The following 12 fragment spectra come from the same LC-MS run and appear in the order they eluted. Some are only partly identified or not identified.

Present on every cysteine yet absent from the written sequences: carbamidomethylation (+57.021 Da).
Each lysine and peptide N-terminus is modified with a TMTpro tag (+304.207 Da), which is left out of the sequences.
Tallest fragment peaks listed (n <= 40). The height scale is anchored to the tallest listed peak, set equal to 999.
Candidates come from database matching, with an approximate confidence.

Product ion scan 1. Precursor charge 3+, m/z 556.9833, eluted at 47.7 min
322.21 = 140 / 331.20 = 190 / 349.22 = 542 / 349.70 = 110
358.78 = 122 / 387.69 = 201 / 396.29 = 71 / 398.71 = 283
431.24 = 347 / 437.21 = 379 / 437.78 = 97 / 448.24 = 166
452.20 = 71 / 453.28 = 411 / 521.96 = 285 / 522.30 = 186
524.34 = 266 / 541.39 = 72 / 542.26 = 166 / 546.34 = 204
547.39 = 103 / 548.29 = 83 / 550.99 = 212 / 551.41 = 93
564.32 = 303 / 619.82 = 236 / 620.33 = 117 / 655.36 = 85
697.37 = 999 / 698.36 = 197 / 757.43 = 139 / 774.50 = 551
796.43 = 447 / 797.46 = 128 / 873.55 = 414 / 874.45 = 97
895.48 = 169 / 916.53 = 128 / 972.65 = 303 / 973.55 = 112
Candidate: TGTPIVVHEANAR, 0.99
Modifications: only the fixed ones | Precursor mass error: +0.1 ppm | Share of listed intensity explained: 69% | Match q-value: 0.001 | Source protein: UDP-N-acetylglucosamine--N-acetylmuramyl-(pentapeptide) pyrophosphoryl-undecaprenol N-acetylglucosamine transferase (murG, A0A291Q647) | Neutral mass: 1667.928 Da | Residues the ladder does not order: T1-T3, P4-I5, H8-E9, N11-R13
Ion assignments: 349.22 -> y6(2+); 398.71 -> y7(2+); 431.24 -> y4; 437.21 -> b6(2+); 448.24 -> y8(2+); 542.26 -> y5-H2O; 546.34 -> b3-H2O or b8-H2O(2+); 550.99 -> prec-H2O(3+); 564.32 -> b3; 619.82 -> b9(2+); 655.36 -> b10(2+); 697.37 -> y6; 698.36 -> y6 13C; 774.50 -> b5; 796.43 -> y7; 797.46 -> y7 13C; 873.55 -> b6; 874.45 -> b6 13C; 895.48 -> y8; 972.65 -> b7; 973.55 -> b7 13C

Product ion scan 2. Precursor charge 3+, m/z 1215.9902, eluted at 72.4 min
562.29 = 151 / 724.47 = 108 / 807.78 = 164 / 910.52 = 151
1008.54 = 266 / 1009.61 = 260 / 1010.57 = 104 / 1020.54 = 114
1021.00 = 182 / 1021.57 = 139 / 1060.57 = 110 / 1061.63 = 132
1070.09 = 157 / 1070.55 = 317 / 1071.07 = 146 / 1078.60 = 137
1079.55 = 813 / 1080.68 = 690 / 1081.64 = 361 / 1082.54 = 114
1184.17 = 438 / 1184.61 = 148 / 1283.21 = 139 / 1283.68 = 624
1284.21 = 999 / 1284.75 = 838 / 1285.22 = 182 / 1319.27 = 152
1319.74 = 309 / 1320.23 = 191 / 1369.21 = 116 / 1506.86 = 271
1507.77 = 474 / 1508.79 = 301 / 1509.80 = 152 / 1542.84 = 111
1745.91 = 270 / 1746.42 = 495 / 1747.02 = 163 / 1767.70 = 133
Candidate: AADFTVVAPPTDDKTPPETSATVSGEK with an M+2 precursor, 0.90
Modifications: only the fixed ones | Share of listed intensity explained: 30% | Source protein: Glycosyl hydrolase (KY5_7052c, A0A291QJS6) | Neutral mass: 3644.949 Da (M+2 peak) | Residues the ladder does not order: A1-D3, F4-V7, P9-D13, K14-T15, P16-V23, S24-K27
Ion assignments: 562.29 -> b3; 724.47 -> y4; 1008.54 -> b7; 1021.00 -> y14(2+); 1060.57 -> b15-H2O(2+) or y25-H2O(3+); 1061.63 -> b8-H2O; 1079.55 -> b8; 1080.68 -> b8 13C; 1283.68 -> y19(2+); 1506.86 -> y12

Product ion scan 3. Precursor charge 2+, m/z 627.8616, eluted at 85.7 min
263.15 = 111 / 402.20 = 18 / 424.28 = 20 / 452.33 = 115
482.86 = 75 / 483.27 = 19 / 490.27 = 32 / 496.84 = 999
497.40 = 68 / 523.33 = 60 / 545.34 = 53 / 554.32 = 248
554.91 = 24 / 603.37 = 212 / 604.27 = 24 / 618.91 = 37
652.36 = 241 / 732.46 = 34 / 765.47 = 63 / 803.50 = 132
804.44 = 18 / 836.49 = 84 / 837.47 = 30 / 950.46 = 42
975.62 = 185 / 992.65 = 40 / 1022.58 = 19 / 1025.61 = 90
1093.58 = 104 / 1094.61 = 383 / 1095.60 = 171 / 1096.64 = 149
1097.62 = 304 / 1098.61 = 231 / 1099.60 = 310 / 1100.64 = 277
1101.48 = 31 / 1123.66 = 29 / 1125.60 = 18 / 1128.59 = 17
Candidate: FAELARPF, 0.90 / FAEIARPF, 0.05
I/L variants: identical fragment masses.
Modifications: only the fixed ones | Precursor mass error: -0.5 ppm | Share of listed intensity explained: 49% | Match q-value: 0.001 | Neutral mass: 1253.709 Da | Residues the ladder does not order: none
Ion assignments, taking the likeliest candidate: 263.15 -> y2; 402.20 -> y3-NH3; 424.28 -> a1; 452.33 -> b1; 490.27 -> y4; 496.84 -> b6(2+); 523.33 -> b2; 545.34 -> b7(2+); 603.37 -> y5; 604.27 -> y5 13C; 618.91 -> prec-H2O(2+); 652.36 -> b3; 732.46 -> y6; 765.47 -> b4; 803.50 -> y7; 804.44 -> y7 13C; 836.49 -> b5; 837.47 -> b5 13C; 975.62 -> b6-NH3; 992.65 -> b6

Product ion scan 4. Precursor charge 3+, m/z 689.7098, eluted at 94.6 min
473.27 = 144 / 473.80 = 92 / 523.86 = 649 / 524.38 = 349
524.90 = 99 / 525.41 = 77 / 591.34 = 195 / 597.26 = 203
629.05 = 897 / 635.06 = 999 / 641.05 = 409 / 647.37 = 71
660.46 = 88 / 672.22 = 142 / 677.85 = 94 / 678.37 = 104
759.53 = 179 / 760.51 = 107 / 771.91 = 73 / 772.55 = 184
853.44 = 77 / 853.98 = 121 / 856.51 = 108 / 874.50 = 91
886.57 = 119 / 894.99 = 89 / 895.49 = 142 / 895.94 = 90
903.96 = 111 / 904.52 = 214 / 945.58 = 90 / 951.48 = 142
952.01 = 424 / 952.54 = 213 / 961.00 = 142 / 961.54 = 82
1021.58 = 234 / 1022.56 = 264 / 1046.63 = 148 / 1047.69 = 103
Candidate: LELVGETPAGTGIYTIE, 0.90
Modifications: only the fixed ones | Precursor mass error: -1.6 ppm | Share of listed intensity explained: 23% | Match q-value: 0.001 | Source protein: Uncharacterized protein (KY5_5610, A0A291QGE9) | Neutral mass: 2066.108 Da | Residues the ladder does not order: L1-L3, G5-E6, P8-A9, G10-I13, Y14-T15, I16-E17
Ion assignments: 523.86 -> b7(2+); 660.46 -> b3; 759.53 -> b4; 760.51 -> b4 13C; 771.91 -> b13(2+); 853.44 -> y8; 903.96 -> b15(2+); 945.58 -> b6; 1021.58 -> y10; 1046.63 -> b7; 1047.69 -> b7 13C

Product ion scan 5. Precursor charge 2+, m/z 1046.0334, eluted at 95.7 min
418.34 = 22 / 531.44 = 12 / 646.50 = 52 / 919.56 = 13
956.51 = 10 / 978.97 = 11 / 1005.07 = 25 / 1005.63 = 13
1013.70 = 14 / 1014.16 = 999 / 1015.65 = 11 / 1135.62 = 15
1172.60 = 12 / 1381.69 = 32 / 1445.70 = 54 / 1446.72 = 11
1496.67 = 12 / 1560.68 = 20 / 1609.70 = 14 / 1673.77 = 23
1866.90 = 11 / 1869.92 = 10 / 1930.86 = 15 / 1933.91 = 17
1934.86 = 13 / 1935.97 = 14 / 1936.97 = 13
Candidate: LLDCLSEM[Oxidation]LSSSPYR, 0.65
Neutral mass: 2090.052 Da
Ion assignments: 418.34 -> b1; 531.44 -> b2; 646.50 -> b3; 919.56 -> b5; 1135.62 -> b7; 1445.70 -> y12; 1446.72 -> y12 13C; 1560.68 -> y13; 1673.77 -> y14

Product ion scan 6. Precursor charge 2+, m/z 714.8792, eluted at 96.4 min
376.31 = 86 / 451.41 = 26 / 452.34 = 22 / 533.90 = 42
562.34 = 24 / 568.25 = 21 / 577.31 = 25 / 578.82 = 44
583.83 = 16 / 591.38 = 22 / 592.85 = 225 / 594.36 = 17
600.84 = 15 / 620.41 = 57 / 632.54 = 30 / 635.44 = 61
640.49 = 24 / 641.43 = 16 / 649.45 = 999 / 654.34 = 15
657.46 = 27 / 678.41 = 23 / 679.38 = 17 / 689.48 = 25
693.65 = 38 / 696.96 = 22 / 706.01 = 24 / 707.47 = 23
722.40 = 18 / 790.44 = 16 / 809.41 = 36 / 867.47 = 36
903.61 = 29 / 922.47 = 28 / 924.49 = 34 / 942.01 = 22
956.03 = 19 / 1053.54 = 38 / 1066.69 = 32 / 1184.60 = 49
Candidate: APFSCGPYIL, 0.99
Modifications: only the fixed ones | Precursor mass error: -0.4 ppm | Share of listed intensity explained: 28% | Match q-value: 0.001 | Source protein: ABC transport protein BldKB (KY5_5222c, A0A291QEL2) | Neutral mass: 1427.744 Da | Residues the ladder does not order: P2-F3, P7-Y8
Ion assignments: 376.31 -> b1; 562.34 -> y5; 592.85 -> b8(2+); 620.41 -> b3; 689.48 -> b4-H2O; 706.01 -> prec-H2O(2+); 707.47 -> b4; 809.41 -> y7; 867.47 -> b5; 924.49 -> b6; 1053.54 -> y9; 1184.60 -> b8

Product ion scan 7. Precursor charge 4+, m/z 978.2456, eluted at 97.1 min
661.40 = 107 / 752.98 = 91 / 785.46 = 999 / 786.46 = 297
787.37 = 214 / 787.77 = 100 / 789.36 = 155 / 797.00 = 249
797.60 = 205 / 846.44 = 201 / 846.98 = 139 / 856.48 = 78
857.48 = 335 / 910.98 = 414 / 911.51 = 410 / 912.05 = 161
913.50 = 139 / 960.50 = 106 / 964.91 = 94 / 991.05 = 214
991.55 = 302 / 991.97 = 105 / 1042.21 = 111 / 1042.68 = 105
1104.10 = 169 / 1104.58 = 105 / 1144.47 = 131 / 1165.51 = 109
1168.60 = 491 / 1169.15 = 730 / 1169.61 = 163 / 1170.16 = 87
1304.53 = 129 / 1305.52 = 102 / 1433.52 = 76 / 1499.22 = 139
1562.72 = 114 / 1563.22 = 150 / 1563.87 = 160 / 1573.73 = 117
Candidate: ELGSALPHLVSLAVECPEEPYDGDLQPGDVELR with an M+1 precursor, 0.90
Modifications: only the fixed ones | Share of listed intensity explained: 50% | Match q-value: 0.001 | Source protein: Uncharacterized protein (KY5_0177c, A0A291Q124) | Neutral mass: 3908.953 Da (M+1 peak) | Residues the ladder does not order: E1-V10, S11-A13, P17-E18, P20-L25, P27-R33
Ion assignments: 661.40 -> b10(2+); 785.46 -> y7; 786.46 -> y7 13C; 797.00 -> b13(2+); 846.44 -> b14(2+); 857.48 -> b6-H2O; 910.98 -> b15(2+); 913.50 -> y8; 964.91 -> y17(2+); 991.05 -> b16(2+); 1104.10 -> b18(2+); 1168.60 -> b19(2+); 1433.52 -> b24-H2O(2+); 1499.22 -> b25(2+); 1563.22 -> b26(2+); 1573.73 -> y14

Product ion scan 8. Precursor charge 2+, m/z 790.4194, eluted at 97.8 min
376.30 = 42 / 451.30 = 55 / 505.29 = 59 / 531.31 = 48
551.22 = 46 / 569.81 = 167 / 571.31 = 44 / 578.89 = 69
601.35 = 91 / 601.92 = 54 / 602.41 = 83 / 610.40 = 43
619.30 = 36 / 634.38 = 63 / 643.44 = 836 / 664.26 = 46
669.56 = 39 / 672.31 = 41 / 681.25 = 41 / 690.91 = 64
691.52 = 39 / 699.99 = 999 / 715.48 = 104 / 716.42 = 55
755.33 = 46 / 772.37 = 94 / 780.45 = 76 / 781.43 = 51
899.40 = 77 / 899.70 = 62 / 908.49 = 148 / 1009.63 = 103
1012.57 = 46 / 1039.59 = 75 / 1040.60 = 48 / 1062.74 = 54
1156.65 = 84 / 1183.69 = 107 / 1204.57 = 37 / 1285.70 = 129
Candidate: AYAGLGATFELY, 0.90
Modifications: only the fixed ones | Precursor mass error: -0.8 ppm | Share of listed intensity explained: 17% | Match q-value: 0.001 | Source protein: Neutral metalloproteinase (KY5_2644, A0A291Q7R8) | Neutral mass: 1578.824 Da | Residues the ladder does not order: Y2-A3, G4-L5, G6-A7, L11-Y12
Ion assignments: 376.30 -> b1; 571.31 -> y4; 610.40 -> b3; 672.31 -> y5; 780.45 -> b5; 908.49 -> b7; 1009.63 -> b8; 1156.65 -> b9; 1204.57 -> y11; 1285.70 -> b10

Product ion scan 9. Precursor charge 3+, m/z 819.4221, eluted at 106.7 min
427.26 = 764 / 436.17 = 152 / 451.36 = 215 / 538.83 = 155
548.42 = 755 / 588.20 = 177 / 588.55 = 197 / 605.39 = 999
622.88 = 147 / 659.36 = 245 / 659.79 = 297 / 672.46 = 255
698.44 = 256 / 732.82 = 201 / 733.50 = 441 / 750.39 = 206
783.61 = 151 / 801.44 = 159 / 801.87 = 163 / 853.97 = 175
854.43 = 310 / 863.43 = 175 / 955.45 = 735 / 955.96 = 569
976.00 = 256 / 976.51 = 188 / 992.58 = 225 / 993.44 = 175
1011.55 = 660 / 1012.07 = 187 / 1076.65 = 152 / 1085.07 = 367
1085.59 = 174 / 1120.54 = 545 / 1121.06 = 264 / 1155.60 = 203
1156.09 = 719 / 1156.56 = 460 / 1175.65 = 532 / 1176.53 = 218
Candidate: AGLTVDDIDLFEINEAFAAQ, 0.90
Modifications: only the fixed ones | Precursor mass error: +0.1 ppm | Share of listed intensity explained: 22% | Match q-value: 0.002 | Source protein: 3-ketoacyl-CoA thiolase, Acetyl-CoA acetyltransferase (KY5_3277, A0A291Q9Z2) | Neutral mass: 2455.244 Da | Residues the ladder does not order: A1-D7, I8-L10, N14-E15, F17-A18
Ion assignments: 436.17 -> y4; 659.79 -> b10(2+); 732.82 -> b11(2+); 750.39 -> y7; 854.43 -> b13(2+); 863.43 -> y8; 976.00 -> b15(2+); 976.51 -> b7; 992.58 -> y9; 993.44 -> y9 13C; 1120.54 -> b18(2+); 1155.60 -> b19(2+)

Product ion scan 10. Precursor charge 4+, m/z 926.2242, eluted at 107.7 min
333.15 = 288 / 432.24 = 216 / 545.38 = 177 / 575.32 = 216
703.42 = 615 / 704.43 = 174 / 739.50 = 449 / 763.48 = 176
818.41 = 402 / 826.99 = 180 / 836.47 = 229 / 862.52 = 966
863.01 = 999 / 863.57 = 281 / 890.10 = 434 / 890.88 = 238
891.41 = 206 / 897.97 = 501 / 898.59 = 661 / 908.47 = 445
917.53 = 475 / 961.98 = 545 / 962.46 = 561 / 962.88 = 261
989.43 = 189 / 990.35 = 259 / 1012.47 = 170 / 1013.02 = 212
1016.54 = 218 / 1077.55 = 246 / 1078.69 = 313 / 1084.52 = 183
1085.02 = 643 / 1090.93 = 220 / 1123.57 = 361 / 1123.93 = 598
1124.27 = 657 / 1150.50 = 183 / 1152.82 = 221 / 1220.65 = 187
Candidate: VTAYPALELDM[Oxidation]QAAGATFQDAEAVVDGTLVSAR with an M+1 precursor, 0.90
Modifications: oxidation on M11 | Share of listed intensity explained: 36% | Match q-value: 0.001 | Source protein: ThiJ/PfpI family protein (KY5_3164, A0A291Q977) | Neutral mass: 3700.868 Da (M+1 peak) | Residues the ladder does not order: V1-Y4, A6-E8, L9-Q12, A14-A16, F18-Q19, D20-A23, G27-T28, S31-R33
Ion assignments: 333.15 -> y3; 432.24 -> y4; 545.38 -> y5; 575.32 -> b8(2+); 703.42 -> y7; 704.43 -> y7 13C; 739.50 -> b4; 818.41 -> y8; 826.99 -> b12(2+); 836.47 -> b5; 890.10 -> y17(2+); 917.53 -> y9; 962.46 -> b16(2+); 989.43 -> y20(2+); 1013.02 -> b17(2+); 1016.54 -> y10; 1150.50 -> b19(2+)

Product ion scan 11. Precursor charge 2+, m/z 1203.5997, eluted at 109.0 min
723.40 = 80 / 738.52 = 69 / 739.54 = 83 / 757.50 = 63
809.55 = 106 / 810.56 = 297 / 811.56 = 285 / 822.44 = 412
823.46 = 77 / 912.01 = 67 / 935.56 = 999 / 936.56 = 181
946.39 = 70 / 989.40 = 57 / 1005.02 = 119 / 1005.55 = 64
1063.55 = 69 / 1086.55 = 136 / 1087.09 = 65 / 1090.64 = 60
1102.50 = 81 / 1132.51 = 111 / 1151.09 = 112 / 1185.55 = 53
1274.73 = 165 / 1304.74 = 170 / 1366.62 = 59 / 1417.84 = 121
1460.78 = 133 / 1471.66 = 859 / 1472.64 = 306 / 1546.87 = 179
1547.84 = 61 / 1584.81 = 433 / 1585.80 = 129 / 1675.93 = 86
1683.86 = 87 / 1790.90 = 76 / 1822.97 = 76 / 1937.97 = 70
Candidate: ALGWTTEQILEEFGEYES, 0.90
Modifications: only the fixed ones | Precursor mass error: +10.4 ppm | Share of listed intensity explained: 18% | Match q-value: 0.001 | Source protein: DNA-directed RNA polymerase subunit beta (rpoB, A0A291QE99) | Neutral mass: 2405.185 Da | Residues the ladder does not order: A1-T6, Q8-I9, G14-S18
Ion assignments: 989.40 -> y8; 1063.55 -> b7; 1102.50 -> y9; 1304.74 -> b9; 1417.84 -> b10; 1472.64 -> y12; 1546.87 -> b11; 1547.84 -> b11 13C; 1675.93 -> b12; 1822.97 -> b13

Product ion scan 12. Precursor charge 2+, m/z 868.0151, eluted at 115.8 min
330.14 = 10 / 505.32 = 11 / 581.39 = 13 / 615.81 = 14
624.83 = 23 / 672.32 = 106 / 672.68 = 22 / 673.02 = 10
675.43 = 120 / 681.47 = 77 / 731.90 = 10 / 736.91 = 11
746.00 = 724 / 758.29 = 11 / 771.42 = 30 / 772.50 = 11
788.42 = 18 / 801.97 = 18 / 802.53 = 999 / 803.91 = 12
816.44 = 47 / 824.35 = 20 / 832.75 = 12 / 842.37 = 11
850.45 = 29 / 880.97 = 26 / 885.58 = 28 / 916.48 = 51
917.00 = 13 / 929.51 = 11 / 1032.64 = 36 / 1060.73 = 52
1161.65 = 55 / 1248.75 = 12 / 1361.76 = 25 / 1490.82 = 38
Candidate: TVGLPLFESLEIL, 0.90
Modifications: only the fixed ones | Precursor mass error: +1.0 ppm | Share of listed intensity explained: 15% | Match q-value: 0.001 | Source protein: Glutamate--tRNA ligase (gltX, A0ABY3WJG5) | Neutral mass: 1734.016 Da | Residues the ladder does not order: T1-V2, G3-L4, P5-L6
Ion assignments: 505.32 -> b2; 675.43 -> b4; 850.45 -> y7; 885.58 -> b6; 1032.64 -> b7; 1060.73 -> y9; 1161.65 -> b8; 1248.75 -> b9; 1361.76 -> b10; 1490.82 -> b11

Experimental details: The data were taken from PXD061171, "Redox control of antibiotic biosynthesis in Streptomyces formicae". The sample originates from Streptomyces formicae. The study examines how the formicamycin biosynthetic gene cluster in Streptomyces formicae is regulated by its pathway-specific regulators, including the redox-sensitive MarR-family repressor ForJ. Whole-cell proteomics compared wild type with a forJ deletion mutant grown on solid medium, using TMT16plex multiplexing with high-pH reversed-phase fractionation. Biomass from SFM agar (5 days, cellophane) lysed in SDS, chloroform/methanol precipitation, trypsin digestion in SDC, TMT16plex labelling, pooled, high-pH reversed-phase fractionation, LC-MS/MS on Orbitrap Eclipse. The protein sample was treated with trypsin for digestion. Measured on Orbitrap Eclipse (CID). Fragments were measured at unit resolution, so match them within 0.5 m/z.